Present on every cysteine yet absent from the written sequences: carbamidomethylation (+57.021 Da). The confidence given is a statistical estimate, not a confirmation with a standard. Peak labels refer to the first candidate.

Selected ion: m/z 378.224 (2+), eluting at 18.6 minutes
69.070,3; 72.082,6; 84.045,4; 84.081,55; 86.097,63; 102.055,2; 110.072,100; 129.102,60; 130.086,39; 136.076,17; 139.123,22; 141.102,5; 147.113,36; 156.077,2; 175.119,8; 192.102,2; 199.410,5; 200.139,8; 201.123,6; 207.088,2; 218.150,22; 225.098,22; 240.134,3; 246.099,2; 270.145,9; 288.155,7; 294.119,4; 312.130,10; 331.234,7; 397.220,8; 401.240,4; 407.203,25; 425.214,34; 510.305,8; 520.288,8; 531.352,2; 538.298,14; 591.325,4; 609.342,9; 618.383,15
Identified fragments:
imm K-NH3: 84.08
imm L/I: 86.10
imm H: 110.07
y1-H2O: 129.10
y1-NH3: 130.09
y1: 147.11
y2-H2O: 200.14
y2-NH3: 201.12
b2-H2O: 207.09
y2: 218.15
b2: 225.10
internal-SSI-H2O: 270.15
internal-SSI: 288.16
b3-H2O: 294.12
b3: 312.13
y3: 331.23
a4: 397.22
internal-SSIL: 401.24
b4-H2O: 407.20
b4: 425.21
a5: 510.31
b5-H2O: 520.29
y5: 531.35
b5: 538.30
b6-H2O: 591.33
b6: 609.34
y6: 618.38
First choice: HSSILAK
Reliability: 0.99
Alternatives: none found
Modified residues: none
Elemental formula: C33H58N10O10
Calculated mass: 754.4337 Da
Bonds covered: 6 of 6
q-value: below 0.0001
Organism: Schistosoma mansoni

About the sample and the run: The origin of the sample is Schistosoma mansoni. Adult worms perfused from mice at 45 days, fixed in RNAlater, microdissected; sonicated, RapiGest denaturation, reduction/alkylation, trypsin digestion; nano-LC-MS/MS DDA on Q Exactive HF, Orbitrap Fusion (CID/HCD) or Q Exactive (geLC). Sample conditions: material: esophageal fragment; time: adult, 45 days after mouse infection. Enzyme: trypsin.